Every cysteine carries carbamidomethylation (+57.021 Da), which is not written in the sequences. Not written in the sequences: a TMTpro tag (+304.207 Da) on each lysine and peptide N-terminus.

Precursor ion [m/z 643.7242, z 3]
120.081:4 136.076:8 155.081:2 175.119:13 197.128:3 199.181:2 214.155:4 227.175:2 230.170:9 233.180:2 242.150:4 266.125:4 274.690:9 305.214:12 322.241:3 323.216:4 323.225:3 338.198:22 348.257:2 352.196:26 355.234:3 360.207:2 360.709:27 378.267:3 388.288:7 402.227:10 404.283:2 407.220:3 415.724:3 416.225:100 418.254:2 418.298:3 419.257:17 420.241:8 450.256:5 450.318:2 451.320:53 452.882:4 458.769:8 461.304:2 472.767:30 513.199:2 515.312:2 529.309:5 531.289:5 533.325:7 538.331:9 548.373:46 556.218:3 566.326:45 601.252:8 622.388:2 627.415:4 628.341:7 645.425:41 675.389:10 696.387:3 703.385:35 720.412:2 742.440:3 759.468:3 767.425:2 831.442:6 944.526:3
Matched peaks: [(451.32, "y1 +K"), (548.37, "y2 +P"), (274.69, "y2++"), (645.43, "y3 +P"), (323.22, "y3++"), (759.47, "y4 +N"), (419.26, "b1 +N"), (566.33, "b2 +F"), (703.39, "b3 +H"), (352.20, "b3++"), (831.44, "b4 +Q"), (416.23, "b4++"), (944.53, "b5 +L"), (472.77, "b5++"), (529.31, "b6++ +L"), (627.42, "y3-H2O"), (742.44, "y4-NH3"), (407.22, "b4-H2O++"), (538.33, "a2"), (675.39, "a3"), (199.18, "LL-CO internal"), (214.16, "QL-CO internal"), (227.18, "LL internal"), (242.15, "QL internal"), (266.13, "HQ internal"), (355.23, "QLL internal"), (120.08, "imm F"), (305.21, "whole tag")]
Peptide: NFHQLLLNPPK
Confidence in the match: confident, 99%
Modified residues: only the fixed ones
Formula: C78[13C]14H147N19[15N]4O21
Explained intensity: 71%
Cleavages seen: 10 of 10
From protein: Protein phosphatase 6, regulatory subunit 2 (Ppp6r2, A0A0G2JV49)
Protein positions: 314-324
Organism: Rattus norvegicus
Neutral mass: 1928.151 Da
Residues the ladder does not order: none

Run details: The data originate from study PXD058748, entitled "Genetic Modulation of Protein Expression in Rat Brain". This one is from Rattus norvegicus. Conditions of this sample: material: whole brain. Proteins were digested with trypsin. Instrument used: Orbitrap Fusion. Fragmentation used: HCD.